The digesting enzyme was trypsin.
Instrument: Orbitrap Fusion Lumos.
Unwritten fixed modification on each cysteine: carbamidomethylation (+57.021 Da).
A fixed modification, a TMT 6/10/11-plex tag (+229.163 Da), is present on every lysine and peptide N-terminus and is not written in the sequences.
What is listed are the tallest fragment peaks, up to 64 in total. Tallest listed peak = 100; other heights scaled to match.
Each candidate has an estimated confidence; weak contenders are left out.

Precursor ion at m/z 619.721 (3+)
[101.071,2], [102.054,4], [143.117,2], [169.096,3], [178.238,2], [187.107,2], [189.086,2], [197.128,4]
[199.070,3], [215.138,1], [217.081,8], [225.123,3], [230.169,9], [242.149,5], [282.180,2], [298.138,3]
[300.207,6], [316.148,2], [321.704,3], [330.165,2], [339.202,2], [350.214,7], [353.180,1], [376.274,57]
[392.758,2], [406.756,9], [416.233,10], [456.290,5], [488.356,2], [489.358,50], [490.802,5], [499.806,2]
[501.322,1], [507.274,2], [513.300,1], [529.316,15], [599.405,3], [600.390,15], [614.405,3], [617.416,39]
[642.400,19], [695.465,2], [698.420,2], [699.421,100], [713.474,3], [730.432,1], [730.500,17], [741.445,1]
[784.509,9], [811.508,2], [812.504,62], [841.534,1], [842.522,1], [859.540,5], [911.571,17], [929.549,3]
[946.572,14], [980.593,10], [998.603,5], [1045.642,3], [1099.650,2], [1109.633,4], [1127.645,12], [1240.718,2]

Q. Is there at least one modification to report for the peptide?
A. The answer is no.

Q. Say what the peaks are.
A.
Q immonium	101.071
E immonium	102.054
internal VS-H2O	169.096
internal VS	187.107
internal SE-CO	189.086
internal SE-H2O	199.070
internal SE	217.081
whole tag	230.169
internal LQ	242.149
internal VSE-H2O	298.138
internal VSE	316.148
internal SEL	330.165
y1	376.274
b2	416.233
y2	489.358
a3	501.322
b3	529.316
y3-H2O	599.405
y3-NH3	600.390
a4	614.405
y3	617.416
b4	642.400
b5	699.421
y4-NH3	713.474
y4	730.500
a6	784.509
b6	812.504
y5-H2O	841.534
y5-NH3	842.522
y5	859.540
b7	911.571
y6-NH3	929.549
y6	946.572
b8-H2O	980.593
b8	998.603
y7	1045.642
a9	1099.650
b9-H2O	1109.633
b9	1127.645

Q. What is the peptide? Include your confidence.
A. ADLLGIVSELQLK
Reliability: confident

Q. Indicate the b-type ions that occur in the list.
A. b2, b3, b4, b5, b6, b7, b8 and b9.